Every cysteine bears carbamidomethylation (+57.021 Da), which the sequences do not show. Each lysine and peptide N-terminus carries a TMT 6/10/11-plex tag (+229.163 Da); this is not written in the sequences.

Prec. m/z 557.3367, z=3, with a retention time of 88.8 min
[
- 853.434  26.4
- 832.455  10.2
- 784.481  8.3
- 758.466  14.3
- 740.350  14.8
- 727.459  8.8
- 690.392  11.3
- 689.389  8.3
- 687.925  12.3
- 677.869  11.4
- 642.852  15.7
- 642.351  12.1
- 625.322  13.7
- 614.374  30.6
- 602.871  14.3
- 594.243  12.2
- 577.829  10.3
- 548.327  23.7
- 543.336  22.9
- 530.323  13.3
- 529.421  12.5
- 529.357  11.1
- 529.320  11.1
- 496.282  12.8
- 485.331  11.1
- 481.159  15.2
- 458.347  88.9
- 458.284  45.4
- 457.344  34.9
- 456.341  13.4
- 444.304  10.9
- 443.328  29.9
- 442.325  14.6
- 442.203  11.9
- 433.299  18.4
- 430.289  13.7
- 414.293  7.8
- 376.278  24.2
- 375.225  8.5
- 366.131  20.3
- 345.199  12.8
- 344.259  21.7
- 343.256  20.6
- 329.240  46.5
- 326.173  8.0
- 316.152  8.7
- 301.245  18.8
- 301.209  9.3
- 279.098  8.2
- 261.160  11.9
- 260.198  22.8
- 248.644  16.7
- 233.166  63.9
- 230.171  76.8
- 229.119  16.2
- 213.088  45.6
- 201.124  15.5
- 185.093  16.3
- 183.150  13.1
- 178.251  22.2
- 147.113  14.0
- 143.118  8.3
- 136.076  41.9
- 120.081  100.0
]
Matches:
#1 VVN(+0.98)ALGQPIDGK	almost certain
Formula: C69[13C]8H130N16[15N]2O22
Monoisotopic mass: 1668.9816 Da
Mass error: +4.0 ppm
Intensity explained: 22%
Protein: ATP synthase subunit alpha (atpA, B8FZ36)
Location: 107-118
Taxon: Desulfitobacterium hafniense
Precursor neutral mass: 1668.988 Da
Residues whose order the peaks leave open: V2-N3, P8-I9
Fragment ions: intact tag = 230.17 | a1 = 301.25 | b1 = 329.24 | y1 = 376.28 | y2 = 433.30 | b3 = 543.34 | y3 = 548.33 | b4 = 614.37 | b5 = 727.46 | y5 = 758.47 | b6 = 784.48

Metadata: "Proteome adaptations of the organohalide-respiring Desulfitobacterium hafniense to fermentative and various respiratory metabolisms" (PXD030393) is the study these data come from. Taxon: Desulfitobacterium hafniense DCB-2. The proteins underwent trypsin digestion. Spectra from Orbitrap Fusion Lumos, fragmentation method HCD.